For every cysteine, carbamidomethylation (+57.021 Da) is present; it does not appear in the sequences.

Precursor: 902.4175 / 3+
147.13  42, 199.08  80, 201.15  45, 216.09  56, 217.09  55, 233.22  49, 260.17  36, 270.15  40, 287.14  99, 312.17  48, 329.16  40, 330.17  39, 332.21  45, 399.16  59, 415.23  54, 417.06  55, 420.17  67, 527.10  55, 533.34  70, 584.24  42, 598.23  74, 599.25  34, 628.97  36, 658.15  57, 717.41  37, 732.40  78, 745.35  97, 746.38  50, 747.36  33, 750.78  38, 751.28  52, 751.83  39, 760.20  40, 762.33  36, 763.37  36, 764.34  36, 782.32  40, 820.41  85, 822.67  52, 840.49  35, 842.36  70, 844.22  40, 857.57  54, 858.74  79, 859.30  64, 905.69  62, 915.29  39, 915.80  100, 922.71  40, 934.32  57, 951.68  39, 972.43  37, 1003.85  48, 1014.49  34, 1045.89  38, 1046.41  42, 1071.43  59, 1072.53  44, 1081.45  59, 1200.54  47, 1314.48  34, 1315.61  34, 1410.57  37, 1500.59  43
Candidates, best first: {"ESISQAFILTDGENEHGDNDLCLK": "99%"}
PTMs: only the fixed ones | Precursor error: +0.8 ppm | From protein: von Willebrand factor, type A (Tery_1244, Q116I2) | Taxon: Trichodesmium erythraeum | Measured neutral mass: 2704.231 Da | Residues whose order the peaks leave open: E1-S4, T10-D11, G12-E13, G17-D18, N19-D20
Peak identities: y1 147.13, y2 260.17, y3 420.17, y4 533.34, y6 762.33, y8 934.32, y9 1071.43, y10 1200.54, y11 1314.48, y13 1500.59, y13(2+) 751.28, y15(2+) 858.74, y16(2+) 915.80, y18(2+) 1045.89, y19(2+) 1081.45, b4 417.06, b7 763.37, b18(2+) or y17(2+) 972.43, y9 isotope 1072.53, y11 isotope 1315.61

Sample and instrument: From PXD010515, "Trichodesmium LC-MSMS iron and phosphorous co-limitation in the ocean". The specimen is from Trichodesmium erythraeum IMS101. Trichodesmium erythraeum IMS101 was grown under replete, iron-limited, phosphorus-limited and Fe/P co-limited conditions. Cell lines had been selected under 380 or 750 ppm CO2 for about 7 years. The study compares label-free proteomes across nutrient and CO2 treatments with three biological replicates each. Protease: trypsin. MS instrument: Orbitrap Fusion. Fragments were measured at unit resolution, so match them within 0.5 m/z.